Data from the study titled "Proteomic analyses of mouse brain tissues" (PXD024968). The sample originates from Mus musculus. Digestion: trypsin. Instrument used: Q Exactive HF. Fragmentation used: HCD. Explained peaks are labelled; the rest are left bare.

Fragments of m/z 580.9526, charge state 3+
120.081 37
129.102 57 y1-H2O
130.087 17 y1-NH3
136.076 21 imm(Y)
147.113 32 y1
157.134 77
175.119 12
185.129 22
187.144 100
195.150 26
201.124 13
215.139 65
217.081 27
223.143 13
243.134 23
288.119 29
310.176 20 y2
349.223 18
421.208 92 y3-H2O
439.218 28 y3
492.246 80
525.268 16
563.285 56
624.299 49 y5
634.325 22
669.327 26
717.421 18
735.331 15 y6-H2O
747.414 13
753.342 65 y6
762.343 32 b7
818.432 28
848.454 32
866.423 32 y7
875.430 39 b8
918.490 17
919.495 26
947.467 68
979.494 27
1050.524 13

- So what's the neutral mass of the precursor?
  That works out to 1739.836 Da: (m/z − 1.00728) × 3.

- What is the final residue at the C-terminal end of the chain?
  Lysine (K).

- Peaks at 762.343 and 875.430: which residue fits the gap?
  A difference of 113.087 is observed; it matches leucine or isoleucine (L/I), residue mass 113.084.

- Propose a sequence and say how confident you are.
  SKC(+57.02)DITGLIEGQEYK
Match confidence: 99%
Alternatives: none

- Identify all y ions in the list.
  y1, y2, y3, y5, y6 and y7.

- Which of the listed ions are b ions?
  b7 and b8.

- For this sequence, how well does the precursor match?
  The theoretical m/z is 580.9539, which gives an error of -2.3 ppm.